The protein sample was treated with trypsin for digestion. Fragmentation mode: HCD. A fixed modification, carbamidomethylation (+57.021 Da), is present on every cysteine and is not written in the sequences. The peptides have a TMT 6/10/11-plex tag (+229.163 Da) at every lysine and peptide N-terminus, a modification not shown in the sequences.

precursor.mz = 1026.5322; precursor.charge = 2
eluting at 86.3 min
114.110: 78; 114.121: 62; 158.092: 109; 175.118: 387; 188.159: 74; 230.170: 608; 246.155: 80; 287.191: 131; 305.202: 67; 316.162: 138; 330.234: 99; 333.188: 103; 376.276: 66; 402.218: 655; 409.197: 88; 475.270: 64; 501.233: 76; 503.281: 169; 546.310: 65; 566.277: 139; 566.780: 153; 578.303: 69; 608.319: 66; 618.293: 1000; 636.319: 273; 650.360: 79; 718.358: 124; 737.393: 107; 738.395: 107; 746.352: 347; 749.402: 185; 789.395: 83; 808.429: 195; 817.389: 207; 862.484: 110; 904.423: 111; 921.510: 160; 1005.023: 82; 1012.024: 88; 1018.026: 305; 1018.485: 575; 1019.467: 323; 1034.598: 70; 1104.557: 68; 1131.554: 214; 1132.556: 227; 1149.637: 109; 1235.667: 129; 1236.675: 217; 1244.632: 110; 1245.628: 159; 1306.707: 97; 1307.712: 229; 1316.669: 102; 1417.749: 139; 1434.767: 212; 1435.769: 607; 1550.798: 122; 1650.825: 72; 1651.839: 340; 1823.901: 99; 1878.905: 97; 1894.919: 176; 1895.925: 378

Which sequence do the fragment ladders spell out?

At charge 2+, a precursor m/z of 1026.5322 gives a neutral mass of 2051.050 Da.

y-ion series, C-terminus onward, starting at 19.018 (water plus a proton):
y1 175.118: +156.100 = R
y2 246.155: +71.037 = A
y3 333.188: +87.033 = S
y ion 650.360: +317.172 = an unassigned stretch
y ion 737.393: +87.033 = S
y ion 808.429: +71.036 = A
y ion 921.510: +113.081 = L/I
y ion 1034.598: +113.088 = L/I
y ion 1235.667: +201.069 = perhaps N + S (order unknown)
y ion 1306.707: +71.040 = A
y ion 1434.767: +128.060 = Q
MH+ - last y ion: 617.29 = an unassigned stretch

Starting from a proton (1.007), the b series reads from the N-terminus:
b1 287.191: +286.184 = G with the terminal +229.16
b2 402.218: +115.027 = D
b4 618.293: +216.075 = perhaps D + T, or E + S (order unknown)
b5 746.352: +128.059 = Q
b6 817.389: +71.037 = A
b7 904.423: +87.034 = S
b9 1131.554: +227.131 = perhaps A + R, or L/I + N, or Q + V (order unknown)
b10 1244.632: +113.078 = L/I

The complement of y 1034.598 lies 114.04 from b 904.423: N

Result: GD[216.075 Da]QASNLLAS[317.172 Da]SAR, incomplete where a mass is shown. L = Leu or Ile.

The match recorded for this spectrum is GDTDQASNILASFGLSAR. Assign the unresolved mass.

Gap 216.075 -> TD (216.075)
Gap 317.172 -> FGL (317.174)
The peptide's calculated mass is 2051.049 Da.

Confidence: near certain
Fragment annotation: 158.092 is y1-NH3, 175.118 is y1, 230.170 is cleaved tag, 246.155 is y2, 287.191 is b1, 316.162 is y3-NH3, 333.188 is y3, 402.218 is b2, 475.270 is a3, 618.293 is b4, 650.360 is y6, 718.358 is a5, 737.393 is y7, 746.352 is b5, 789.395 is a6, 808.429 is y8, 817.389 is b6, 904.423 is b7, 921.510 is y9, 1018.026 is prec-NH3^2, 1034.598 is y10, 1131.554 is b9, 1132.556 is b9 isotope, 1235.667 is y12, 1244.632 is b10, 1245.628 is b10 isotope, 1306.707 is y13, 1417.749 is y14-NH3, 1434.767 is y14